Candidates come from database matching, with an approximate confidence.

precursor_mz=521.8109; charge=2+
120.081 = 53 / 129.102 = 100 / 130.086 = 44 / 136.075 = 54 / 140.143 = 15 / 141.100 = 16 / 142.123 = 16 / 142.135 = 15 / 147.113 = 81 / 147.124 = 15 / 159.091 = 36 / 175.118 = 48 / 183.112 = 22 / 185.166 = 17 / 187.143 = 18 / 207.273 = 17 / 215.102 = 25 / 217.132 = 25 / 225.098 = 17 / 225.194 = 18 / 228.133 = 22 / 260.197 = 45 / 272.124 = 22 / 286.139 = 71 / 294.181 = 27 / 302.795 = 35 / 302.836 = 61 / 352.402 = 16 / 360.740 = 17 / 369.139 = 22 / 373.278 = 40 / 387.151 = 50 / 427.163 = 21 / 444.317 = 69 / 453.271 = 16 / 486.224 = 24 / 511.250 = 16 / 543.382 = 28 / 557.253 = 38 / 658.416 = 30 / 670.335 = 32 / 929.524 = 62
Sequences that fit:
#1 IN(deam)GVDVALLK, strong
Modified residues: deamidation on N2; Calculated mass: 1041.6070 Da; Organism: Proteus mirabilis; Neutral mass: 1041.607 Da; Stretches of unproven order: N2-G3
Assignments:
120.081 = 53 <unknown> / 129.102 = 100 <y1-H2O> / 130.086 = 44 <y1-NH3> / 136.075 = 54 <unknown> / 140.143 = 15 <unknown> / 141.100 = 16 <unknown> / 142.123 = 16 <unknown> / 142.135 = 15 <unknown> / 147.113 = 81 <y1> / 147.124 = 15 <unknown> / 159.091 = 36 <unknown> / 175.118 = 48 <unknown> / 183.112 = 22 <unknown> / 185.166 = 17 <unknown> / 187.143 = 18 <unknown> / 207.273 = 17 <unknown> / 215.102 = 25 <unknown> / 217.132 = 25 <unknown> / 225.098 = 17 <unknown> / 225.194 = 18 <unknown> / 228.133 = 22 <unknown> / 260.197 = 45 <y2> / 272.124 = 22 <internal-N(deam)GV> / 286.139 = 71 <b3> / 294.181 = 27 <unknown> / 302.795 = 35 <unknown> / 302.836 = 61 <unknown> / 352.402 = 16 <unknown> / 360.740 = 17 <unknown> / 369.139 = 22 <unknown> / 373.278 = 40 <y3> / 387.151 = 50 <internal-N(deam)GVD> / 427.163 = 21 <unknown> / 444.317 = 69 <y4> / 453.271 = 16 <unknown> / 486.224 = 24 <unknown> / 511.250 = 16 <unknown> / 543.382 = 28 <y5> / 557.253 = 38 <unknown> / 658.416 = 30 <y6> / 670.335 = 32 <b7> / 929.524 = 62 <y9>

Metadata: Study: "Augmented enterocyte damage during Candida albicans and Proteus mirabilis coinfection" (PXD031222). The study's record names Candida albicans and Proteus mirabilis HI4320. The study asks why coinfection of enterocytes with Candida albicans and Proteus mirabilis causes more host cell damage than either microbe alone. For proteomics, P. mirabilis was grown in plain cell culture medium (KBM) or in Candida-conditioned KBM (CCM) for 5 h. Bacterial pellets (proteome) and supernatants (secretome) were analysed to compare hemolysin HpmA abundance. Sample conditions: strain: HI4320; medium: KBM cell culture medium; treatment: none (unconditioned medium); time: 5 h. Digested with trypsin. Data acquired on Q Exactive HF.